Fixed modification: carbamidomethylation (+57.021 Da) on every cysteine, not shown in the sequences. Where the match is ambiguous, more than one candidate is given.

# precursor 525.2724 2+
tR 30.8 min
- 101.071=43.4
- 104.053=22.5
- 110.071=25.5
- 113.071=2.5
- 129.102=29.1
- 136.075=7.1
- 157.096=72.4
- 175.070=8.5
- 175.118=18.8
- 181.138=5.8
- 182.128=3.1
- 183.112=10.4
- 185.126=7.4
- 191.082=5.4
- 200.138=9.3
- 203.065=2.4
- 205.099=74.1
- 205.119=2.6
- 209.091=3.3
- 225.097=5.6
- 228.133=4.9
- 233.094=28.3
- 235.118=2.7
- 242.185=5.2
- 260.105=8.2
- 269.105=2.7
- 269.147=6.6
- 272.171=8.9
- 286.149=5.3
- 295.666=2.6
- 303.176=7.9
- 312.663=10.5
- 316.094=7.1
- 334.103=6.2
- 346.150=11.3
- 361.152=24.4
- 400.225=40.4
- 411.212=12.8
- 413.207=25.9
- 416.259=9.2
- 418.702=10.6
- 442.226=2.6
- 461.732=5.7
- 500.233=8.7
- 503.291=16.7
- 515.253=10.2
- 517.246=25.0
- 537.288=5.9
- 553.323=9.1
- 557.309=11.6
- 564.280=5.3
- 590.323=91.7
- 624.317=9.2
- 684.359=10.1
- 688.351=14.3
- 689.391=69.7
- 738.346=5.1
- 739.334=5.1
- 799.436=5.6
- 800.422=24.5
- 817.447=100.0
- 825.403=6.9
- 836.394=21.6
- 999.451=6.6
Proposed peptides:
- TMQVSSLQR (prob. 99%)
Modifications: none
Formula: C42H76N14O15S
Cleavages seen: 7 of 8
Neutral mass: 1048.530 Da
Fragment matches: imm(Q) = 101.07, imm(M) = 104.05, internal-SS = 175.07, y1 = 175.12, internal-QV-CO = 200.14, a2 = 205.10, internal-QV = 228.13, b2 = 233.09, internal-MQ = 260.11, y2-NH3 = 286.15, y5^2 = 295.67, y2 = 303.18, b3 = 361.15, y7-H2O^2 = 400.23, y3 = 416.26, y4 = 503.29, y5 = 590.32, y6 = 689.39, y7-H2O = 799.44, y7-NH3 = 800.42, y7 = 817.45
Probably mixed in: DSMLKYPDSHQPR/3 at m/z 525.25, with b2 = 203.07, y2 = 272.17, b3 = 334.10, y4 = 537.29, y5 = 624.32, b6 = 738.35, y7 = 836.39

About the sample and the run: The sample material stems from Homo sapiens. Experimental condition: extract: whole proteome; method: triplex SILAC (light/medium/heavy), basic reversed-phase fractionation, Q Exactive; silac mix: light lenalidomide 1 uM, medium lenalidomide 10 uM, heavy DMSO; fraction: 19. Precursor fragmentation: HCD.